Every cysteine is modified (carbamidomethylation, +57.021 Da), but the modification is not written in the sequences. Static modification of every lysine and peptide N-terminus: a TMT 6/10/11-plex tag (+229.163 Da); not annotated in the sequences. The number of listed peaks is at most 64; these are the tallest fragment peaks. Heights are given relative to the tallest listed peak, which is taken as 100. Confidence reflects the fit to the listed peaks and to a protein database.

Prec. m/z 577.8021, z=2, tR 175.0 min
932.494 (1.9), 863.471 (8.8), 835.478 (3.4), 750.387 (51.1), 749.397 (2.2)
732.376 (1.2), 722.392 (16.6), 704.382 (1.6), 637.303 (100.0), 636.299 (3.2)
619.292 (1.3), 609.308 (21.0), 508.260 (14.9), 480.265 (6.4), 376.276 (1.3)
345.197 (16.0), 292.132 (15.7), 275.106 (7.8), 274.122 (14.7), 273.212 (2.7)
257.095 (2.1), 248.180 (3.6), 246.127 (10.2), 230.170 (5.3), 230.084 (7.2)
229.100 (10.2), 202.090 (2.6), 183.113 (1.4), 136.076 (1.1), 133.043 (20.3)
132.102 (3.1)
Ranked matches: {"DYELLCL": "99%"}
PTMs: only the fixed ones
Monoisotopic mass: 1153.5892 Da
Precursor mass error: +0.4 ppm
Intensity explained: 84%
Bonds covered: 6 of 6
Specificity: one end was not made by the enzyme
Stretches of unproven order: none
Annotated peaks: 132.102 is y1, 133.043 is imm(C(cam)), 136.076 is imm(Y), 230.170 is cleaved tag, 274.122 is y2-H2O, 292.132 is y2, 345.197 is b1, 480.265 is a2, 508.260 is b2, 609.308 is a3, 619.292 is b3-H2O, 637.303 is b3, 722.392 is a4, 732.376 is b4-H2O, 750.387 is b4, 835.478 is a5, 863.471 is b5

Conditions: The sample is from Homo sapiens. Sample conditions: material: lung tissue; clinical group: never-smoker lung adenocarcinoma without EGFR or ALK alteration; extract: tryptic peptides, high-pH reversed-phase fraction, global proteome; fraction: 4. Enzymatic digestion was performed using trypsin. Instrument used: Q Exactive. Fragmentation used: HCD.